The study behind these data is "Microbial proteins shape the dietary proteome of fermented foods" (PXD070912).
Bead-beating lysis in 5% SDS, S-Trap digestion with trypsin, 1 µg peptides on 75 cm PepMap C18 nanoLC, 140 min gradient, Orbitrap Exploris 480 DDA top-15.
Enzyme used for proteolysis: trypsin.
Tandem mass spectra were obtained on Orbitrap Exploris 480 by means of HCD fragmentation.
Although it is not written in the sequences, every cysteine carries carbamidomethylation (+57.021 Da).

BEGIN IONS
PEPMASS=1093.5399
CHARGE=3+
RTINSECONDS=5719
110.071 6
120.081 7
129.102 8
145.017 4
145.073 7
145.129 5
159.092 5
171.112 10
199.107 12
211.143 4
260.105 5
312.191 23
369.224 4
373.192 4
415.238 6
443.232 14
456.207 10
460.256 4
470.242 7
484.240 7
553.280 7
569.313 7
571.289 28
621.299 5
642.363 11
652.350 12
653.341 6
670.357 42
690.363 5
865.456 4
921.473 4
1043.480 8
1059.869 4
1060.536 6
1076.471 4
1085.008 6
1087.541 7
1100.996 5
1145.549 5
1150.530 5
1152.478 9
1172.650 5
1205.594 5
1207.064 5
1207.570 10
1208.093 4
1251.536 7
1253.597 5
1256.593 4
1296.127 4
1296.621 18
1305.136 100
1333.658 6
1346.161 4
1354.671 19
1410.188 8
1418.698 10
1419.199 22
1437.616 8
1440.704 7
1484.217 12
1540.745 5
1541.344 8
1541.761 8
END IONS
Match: TPLMQVPVLVDLNGNHLWVNCEQHYSSK
Est. probability: 0.99
Modified residues: only the fixed ones | Chemical formula: C145H224N40O43S2 | Calculated monoisotopic mass: 3277.6012 Da | Mass error: -1.0 ppm | Intensity explained: 80% | Bonds covered: 15 of 27 | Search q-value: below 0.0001 | Measured neutral mass: 3277.598 Da | Order not shown by the fragments: T1-P2, L12-L17, N20-Q23, Y25-K28
Annotated peaks:
- y4, 484.240
- y5, 621.299
- y9, 1152.478
- y10, 1251.536
- y11, 1437.616
- y17^2, 1043.480
- y18^2, 1100.996
- y19^2, 1150.530
- y20^2, 1207.064
- y21^2, 1256.593
- y22^2, 1305.136
- y23^2, 1354.671
- y24^2, 1418.698
- y25^2, 1484.217
- y26^2, 1540.745
- b2, 199.107
- b3, 312.191
- b4, 443.232
- b5, 571.289
- b6, 670.357
- y1-H2O, 129.102
- y22-H2O^2, 1296.127
- y22-NH3^2, 1296.621
- y23-NH3^2, 1346.161
- y24-NH3^2, 1410.188
- b5-H2O, 553.280
- b6-H2O, 652.350
- b6-NH3, 653.341
- a2, 171.112
- a4, 415.238
- a6, 642.363
- precursor-H2O^3, 1087.541
- int. PL, 211.143
- int. MQ, 260.105
- int. LMQ, 373.192
- int. PLMQ, 470.242
- int. PLMQV, 569.313
- H immonium, 110.071
- W immonium, 159.092
- y20^2 iso1, 1207.570
- y24^2 iso1, 1419.199